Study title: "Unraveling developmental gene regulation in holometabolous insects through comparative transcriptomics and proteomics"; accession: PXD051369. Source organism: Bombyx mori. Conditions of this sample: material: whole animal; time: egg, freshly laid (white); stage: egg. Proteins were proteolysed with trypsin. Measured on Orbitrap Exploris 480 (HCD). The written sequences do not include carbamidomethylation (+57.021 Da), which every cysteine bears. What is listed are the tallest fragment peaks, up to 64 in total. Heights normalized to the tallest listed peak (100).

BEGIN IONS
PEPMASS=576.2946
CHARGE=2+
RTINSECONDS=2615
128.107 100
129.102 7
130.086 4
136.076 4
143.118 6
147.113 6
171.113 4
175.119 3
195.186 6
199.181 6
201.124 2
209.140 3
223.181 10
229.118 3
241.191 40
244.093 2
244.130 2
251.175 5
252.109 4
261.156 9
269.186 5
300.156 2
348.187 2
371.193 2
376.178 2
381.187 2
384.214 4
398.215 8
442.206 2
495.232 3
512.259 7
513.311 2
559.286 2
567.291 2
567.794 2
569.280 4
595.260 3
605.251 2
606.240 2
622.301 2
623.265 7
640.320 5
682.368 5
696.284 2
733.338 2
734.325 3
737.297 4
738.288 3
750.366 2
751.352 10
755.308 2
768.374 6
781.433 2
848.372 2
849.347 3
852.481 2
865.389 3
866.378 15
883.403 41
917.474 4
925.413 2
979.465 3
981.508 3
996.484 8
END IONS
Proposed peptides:
* (ac)-LIDQQNHNK	85%
Theoretical neutral mass: 1150.5731 Da; Intensity explained: 72%; Observed mass: 1150.575 Da; Stretches of unproven order: none
Assignments: 128.107 = a1; 129.102 = y1-H2O; 130.086 = y1-NH3; 147.113 = y1; 201.124 = ID-CO internal; 229.118 = ID internal; 241.191 = a2; 244.093 = DQ internal; 244.130 = y2-NH3; 251.175 = b2-H2O; 252.109 = NH internal; 261.156 = y2; 269.186 = b2; 376.178 = y6-NH3++; 381.187 = y3-NH3; 384.214 = b3; 398.215 = y3; 442.206 = y7++; 495.232 = y4-NH3; 512.259 = y4; 567.291 = prec-H2O++; 567.794 = prec-H2O++ M+1; 751.352 = y6-NH3; 768.374 = y6; 865.389 = y7-H2O; 866.378 = y7-NH3; 883.403 = y7; 979.465 = y8-NH3; 996.484 = y8